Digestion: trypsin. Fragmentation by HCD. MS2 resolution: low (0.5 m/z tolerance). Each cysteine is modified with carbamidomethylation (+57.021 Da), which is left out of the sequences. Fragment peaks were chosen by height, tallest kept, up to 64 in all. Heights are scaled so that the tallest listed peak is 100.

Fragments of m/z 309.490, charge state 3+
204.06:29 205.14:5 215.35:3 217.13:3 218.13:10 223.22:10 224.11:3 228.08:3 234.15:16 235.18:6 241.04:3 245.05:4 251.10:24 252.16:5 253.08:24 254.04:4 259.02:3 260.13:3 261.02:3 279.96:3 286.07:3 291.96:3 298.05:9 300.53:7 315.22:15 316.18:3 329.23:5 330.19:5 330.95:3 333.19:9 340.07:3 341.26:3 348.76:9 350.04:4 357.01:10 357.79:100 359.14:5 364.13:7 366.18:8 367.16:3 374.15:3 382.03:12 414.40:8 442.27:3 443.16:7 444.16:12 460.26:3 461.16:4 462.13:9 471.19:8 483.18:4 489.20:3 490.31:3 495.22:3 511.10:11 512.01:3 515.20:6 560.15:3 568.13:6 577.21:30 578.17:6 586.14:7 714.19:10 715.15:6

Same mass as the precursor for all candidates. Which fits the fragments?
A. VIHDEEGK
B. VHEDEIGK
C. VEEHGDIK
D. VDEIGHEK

A, i.e. VIHDEEGK.

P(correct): 99%
Peak labels: 204.06 -> y2 | 298.05 -> b5^2 | 333.19 -> y3 | 348.76 -> y6-H2O^2 | 357.79 -> y6^2 | 444.16 -> y4-H2O | 462.13 -> y4 | 577.21 -> y5 | 578.17 -> y5 isotope | 714.19 -> y6 | 715.15 -> y6 isotope